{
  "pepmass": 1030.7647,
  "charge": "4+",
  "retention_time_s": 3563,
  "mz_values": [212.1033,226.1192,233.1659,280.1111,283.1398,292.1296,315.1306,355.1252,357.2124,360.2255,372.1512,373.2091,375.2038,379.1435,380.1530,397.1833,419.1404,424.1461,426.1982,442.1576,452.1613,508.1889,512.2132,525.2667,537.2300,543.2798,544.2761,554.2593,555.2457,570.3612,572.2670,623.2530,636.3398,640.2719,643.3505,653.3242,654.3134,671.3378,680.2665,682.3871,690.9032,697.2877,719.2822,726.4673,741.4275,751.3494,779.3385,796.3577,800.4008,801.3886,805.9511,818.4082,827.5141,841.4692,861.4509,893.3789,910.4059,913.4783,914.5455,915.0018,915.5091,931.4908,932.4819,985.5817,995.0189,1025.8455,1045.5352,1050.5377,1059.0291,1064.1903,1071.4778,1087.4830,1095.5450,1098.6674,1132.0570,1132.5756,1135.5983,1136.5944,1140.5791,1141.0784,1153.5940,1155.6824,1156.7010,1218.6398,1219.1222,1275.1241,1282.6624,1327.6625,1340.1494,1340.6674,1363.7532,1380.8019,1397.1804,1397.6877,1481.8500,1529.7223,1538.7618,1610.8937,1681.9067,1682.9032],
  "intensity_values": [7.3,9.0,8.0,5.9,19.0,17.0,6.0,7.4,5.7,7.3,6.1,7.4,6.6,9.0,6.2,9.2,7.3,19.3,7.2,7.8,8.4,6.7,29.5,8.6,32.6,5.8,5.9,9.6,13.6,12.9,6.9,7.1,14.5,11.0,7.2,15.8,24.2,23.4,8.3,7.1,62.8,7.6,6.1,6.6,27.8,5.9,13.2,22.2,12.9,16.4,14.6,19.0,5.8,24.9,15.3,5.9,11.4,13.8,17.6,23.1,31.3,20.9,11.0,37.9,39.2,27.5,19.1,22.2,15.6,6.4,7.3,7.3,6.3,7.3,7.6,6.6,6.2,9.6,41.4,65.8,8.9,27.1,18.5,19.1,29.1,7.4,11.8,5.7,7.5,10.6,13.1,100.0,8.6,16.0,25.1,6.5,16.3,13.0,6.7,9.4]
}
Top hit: QGEGSLVFINPGQNDQGVYQC(+57.02)FAETPQGIASTRPINVK
Estimated confidence: almost certain, 99%
Chemical formula: C179H279N51O59S
Mass error: +4.3 ppm
Explained intensity: 70%
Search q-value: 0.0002
Peak assignments: int. NP = 212.1033, int. PQ = 226.1192, int. PGQ = 283.1398, int. YQ = 292.1296, b3 = 315.1306, b4-NH3 = 355.1252, int. GSLV = 357.2124, y3 = 360.2255, b4 = 372.1512, int. IAST = 373.2091, int. FIN = 375.2038, int. C(+57.02)FA = 379.1435, int. NPGQ = 397.1833, b5-NH3 = 442.1576, int. YQC(+57.02) = 452.1613, int. C(+57.02)FAE = 508.1889, int. PGQND = 512.2132, a6 = 544.2761, b6-H2O = 554.2593, b6-NH3 = 555.2457, y5 = 570.3612, b6 = 572.2670, int. PGQNDQ = 640.2719, b7-H2O = 653.3242, b7-NH3 = 654.3134, b7 = 671.3378, y13-NH3^2 = 682.3871, y13^2 = 690.9032, y6 = 726.4673, y14^2 = 741.4275, b8-H2O = 800.4008, b8-NH3 = 801.3886, y15^2 = 805.9511, b8 = 818.4082, y7 = 827.5141, y16^2 = 841.4692, b9-H2O = 913.4783, y8 = 914.5455, y17^2 = 915.0018, y17^2+i = 915.5091, b9 = 931.4908, y9 = 985.5817, y18^2 = 995.0189, y28^3 = 1025.8455, b10 = 1045.5352, y19-NH3^2 = 1050.5377, y10 = 1098.6674, y20-NH3^2 = 1132.0570, y20^2 = 1140.5791, y20^2+i = 1141.0784, y11 = 1155.6824, y23^2 = 1282.6624, b13 = 1327.6625, y13 = 1380.8019, y25^2 = 1397.1804, y25^2+i = 1397.6877, y14 = 1481.8500, y15 = 1610.8937

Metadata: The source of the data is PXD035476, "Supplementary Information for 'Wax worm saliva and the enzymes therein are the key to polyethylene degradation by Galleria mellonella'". Taxon: Galleria mellonella. Conditions of this sample: material: saliva; time: larva; medium: beeswax. Proteolysis was carried out with trypsin. MS instrument: Q Exactive HF.